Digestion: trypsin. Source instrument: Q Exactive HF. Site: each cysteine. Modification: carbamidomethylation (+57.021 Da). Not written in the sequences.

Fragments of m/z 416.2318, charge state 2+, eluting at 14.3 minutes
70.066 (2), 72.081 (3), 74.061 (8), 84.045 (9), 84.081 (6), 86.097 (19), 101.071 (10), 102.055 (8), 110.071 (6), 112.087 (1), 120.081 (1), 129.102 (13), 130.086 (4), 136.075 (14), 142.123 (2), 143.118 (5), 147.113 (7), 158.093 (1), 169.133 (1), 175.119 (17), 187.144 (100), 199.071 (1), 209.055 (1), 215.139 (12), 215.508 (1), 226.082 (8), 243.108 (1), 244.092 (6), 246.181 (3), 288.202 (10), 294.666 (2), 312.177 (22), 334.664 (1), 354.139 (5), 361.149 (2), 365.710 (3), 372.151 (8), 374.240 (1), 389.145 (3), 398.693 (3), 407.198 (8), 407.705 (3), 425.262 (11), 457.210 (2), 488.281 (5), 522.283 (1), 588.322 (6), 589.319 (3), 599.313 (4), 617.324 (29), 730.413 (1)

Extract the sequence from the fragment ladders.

The precursor's neutral mass is 830.449 Da, given m/z 416.2318 and charge 2+.

y series, C-terminal end first, starting from the mass of water plus a proton (19.018):
y1 147.113: +128.095 = K
y2 246.181: +99.068 = V
y3 374.240: +128.059 = Q
y4 488.281: +114.041 = N
y5 617.324: +129.043 = E
y6 730.413: +113.089 = L/I
MH+ exceeds the last y ion by 101.04, corresponding to T

The matched peptide reads TIENQVK and has a calculated mass of 830.450 Da. These steps cannot tell L from I.

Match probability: 99%
Peak annotations:
V immonium 72.081
a1+ 74.061
E-H2O immonium 84.045
K-NH3 immonium 84.081
L/I immonium 86.097
Q immonium 101.071
E immonium 102.055
y1-H2O+ 129.102
y1-NH3+ 130.086
y1+ 147.113
a2+ 187.144
b2+ 215.139
int(EN-H2O) 226.082
int(NQ) 243.108
int(EN) 244.092
y2+ 246.181
int(ENQ-H2O) 354.139
y6++ 365.710
int(ENQ) 372.151
y3+ 374.240
y4+ 488.281
y5-H2O+ 599.313
y5+ 617.324
y6+ 730.413